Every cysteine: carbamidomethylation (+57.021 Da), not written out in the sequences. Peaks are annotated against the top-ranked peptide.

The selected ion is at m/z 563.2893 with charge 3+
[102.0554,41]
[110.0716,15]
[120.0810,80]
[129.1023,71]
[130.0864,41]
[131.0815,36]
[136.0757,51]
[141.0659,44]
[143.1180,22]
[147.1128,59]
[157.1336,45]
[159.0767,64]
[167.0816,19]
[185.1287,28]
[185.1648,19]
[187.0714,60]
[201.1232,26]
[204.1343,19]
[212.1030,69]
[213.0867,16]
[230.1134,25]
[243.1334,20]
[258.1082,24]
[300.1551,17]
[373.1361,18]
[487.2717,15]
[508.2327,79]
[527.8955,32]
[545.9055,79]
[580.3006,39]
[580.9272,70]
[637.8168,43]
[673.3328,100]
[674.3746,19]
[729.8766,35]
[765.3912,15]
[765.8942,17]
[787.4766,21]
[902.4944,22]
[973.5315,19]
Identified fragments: 102.0554 is Imm-E, 129.1023 is y1-H2O, 130.0864 is y1-NH3, 131.0815 is a2, 141.0659 is b2-H2O, 147.1128 is y1, 157.1336 is int. AL-CO, 159.0767 is b2, 185.1287 is int. AL, 187.0714 is int. AD, 212.1030 is b3-H2O, 230.1134 is b3, 243.1334 is int. LE, 258.1082 is int. ADA, 300.1551 is int. LAD, 373.1361 is int. ADAD, 487.2717 is y8++, 580.3006 is y10++, 637.8168 is y11++, 673.3328 is y12++, 729.8766 is y13++, 765.3912 is y14++, 765.8942 is y14++ M+1, 902.4944 is y7, 973.5315 is y8
Putative peptide: ASALADADADLEERLK
Confidence: high, 99%
Mods: none; Formula: C70H118N20O28; Mass error: +2.1 ppm; Protein match: Charged multivesicular body protein 2a (CHMP2A, O43633); Protein positions: 202-217

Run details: The sample analysed here came from Homo sapiens. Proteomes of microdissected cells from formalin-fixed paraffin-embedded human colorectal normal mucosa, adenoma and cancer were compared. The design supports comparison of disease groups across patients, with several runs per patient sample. Recorded for this sample: material: colorectal tissue, microdissected cells (FFPE); clinical group: adenoma. Fragmentation: HCD.